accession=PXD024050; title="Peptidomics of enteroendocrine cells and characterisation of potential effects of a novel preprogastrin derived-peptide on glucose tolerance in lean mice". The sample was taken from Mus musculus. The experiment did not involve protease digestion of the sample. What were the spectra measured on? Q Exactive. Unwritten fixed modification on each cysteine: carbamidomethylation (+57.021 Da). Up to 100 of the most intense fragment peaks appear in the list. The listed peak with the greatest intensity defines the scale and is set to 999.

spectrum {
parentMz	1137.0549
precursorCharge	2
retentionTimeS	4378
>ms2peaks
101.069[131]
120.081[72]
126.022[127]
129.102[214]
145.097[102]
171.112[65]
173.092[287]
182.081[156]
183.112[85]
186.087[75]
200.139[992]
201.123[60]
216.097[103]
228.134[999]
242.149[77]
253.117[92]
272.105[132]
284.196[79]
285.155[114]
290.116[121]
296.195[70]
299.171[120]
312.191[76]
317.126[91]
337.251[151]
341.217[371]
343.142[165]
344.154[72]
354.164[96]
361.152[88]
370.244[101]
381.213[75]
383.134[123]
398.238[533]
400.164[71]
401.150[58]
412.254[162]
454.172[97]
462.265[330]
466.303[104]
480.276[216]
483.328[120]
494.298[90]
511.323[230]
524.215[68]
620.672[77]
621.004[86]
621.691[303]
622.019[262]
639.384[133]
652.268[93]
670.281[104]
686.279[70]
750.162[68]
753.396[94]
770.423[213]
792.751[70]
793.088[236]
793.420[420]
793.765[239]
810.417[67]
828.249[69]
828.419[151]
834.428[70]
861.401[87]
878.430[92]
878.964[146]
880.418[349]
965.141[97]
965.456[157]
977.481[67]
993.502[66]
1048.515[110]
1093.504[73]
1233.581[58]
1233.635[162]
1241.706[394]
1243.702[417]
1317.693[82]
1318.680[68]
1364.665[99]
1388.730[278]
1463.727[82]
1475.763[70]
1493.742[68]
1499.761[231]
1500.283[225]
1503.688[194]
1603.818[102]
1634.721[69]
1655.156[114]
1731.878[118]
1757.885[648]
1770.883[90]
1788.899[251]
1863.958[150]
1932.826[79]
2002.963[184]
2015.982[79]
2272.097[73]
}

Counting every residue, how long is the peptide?
A total of 21 residues.

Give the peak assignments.
228.134 b2+
200.139 a2+
398.238 b4+
341.217 b3+
1388.730 b13+
1788.899 b17+
511.323 b5+
770.423 b7+
1503.688 y14+
2002.963 b19-H2O+
412.254 int IGLQ
182.081 y1+
639.384 b6+
272.105 int MGT-H2O
290.116 int MGT
299.171 int GLQ
483.328 a5+
1731.878 b16+
670.281 y6+
1603.818 b15+
370.244 a4+
354.164 y3+
753.396 b7-NH3+
652.268 y6-H2O+
253.117 y2+
317.126 int QMG
1770.883 b17-H2O+
494.298 b5-NH3+
361.152 int GMTA
1317.693 b12+
284.196 int IIG
381.213 b4-NH3+
344.154 int SQQ
120.081 immonium F
1475.763 b14+
1634.721 y15+
524.215 y5-H2O+
810.417 b8-NH3+

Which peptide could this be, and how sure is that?
1) NIIGLQMGTNKFASQQGMTAY - 0.99

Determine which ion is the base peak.
The peak at m/z 228.134 is assigned to b2+, which represents the first 2 residues (NI), charge 1+.

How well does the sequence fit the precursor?
The theoretical value, m/z 1137.0563, yields a relative error of -1.2 ppm.

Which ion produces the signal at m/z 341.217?
Peak m/z 341.217 -> b3+: the first 3 residues (NII), charge 1+.